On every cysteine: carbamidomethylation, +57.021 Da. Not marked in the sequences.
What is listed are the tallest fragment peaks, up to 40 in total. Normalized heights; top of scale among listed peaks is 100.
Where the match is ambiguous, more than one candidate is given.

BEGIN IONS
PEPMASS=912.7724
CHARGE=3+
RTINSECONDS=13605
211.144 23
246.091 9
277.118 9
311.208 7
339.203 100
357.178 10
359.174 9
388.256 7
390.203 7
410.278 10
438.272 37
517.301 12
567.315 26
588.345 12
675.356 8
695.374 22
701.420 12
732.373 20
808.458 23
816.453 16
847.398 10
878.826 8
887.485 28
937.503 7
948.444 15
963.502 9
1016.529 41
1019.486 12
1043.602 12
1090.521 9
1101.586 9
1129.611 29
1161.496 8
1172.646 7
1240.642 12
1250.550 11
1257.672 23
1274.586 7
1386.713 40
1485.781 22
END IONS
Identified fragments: {"246.091": "b2", "359.174": "b3", "675.356": "y6", "732.373": "y7", "847.398": "y8", "948.444": "y9", "1019.486": "y10", "1090.521": "y11", "1161.496": "b12", "1250.550": "y12", "1274.586": "b13"}
Leading candidate: NMITGAAQMDGAILVCAATDGPMAQTK [0.90]
Modified residues: only the fixed ones
Formula: C112H190N32O39S4
Precursor mass error: +7.4 ppm
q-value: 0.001
Neutral mass: 2735.295 Da
Residues the ladder does not order: N1-M2, T4-A12, L14-V15, P22-K27

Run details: Proteins extracted in 2% SDC with sonication, reduced, alkylated and digested twice with trypsin, desalted on C18 tips; label-free reverse-phase nanoLC (180 min gradient) on a Q Exactive Plus, positive mode, top-10 HCD. The protease used was trypsin. Fragmentation mode: HCD.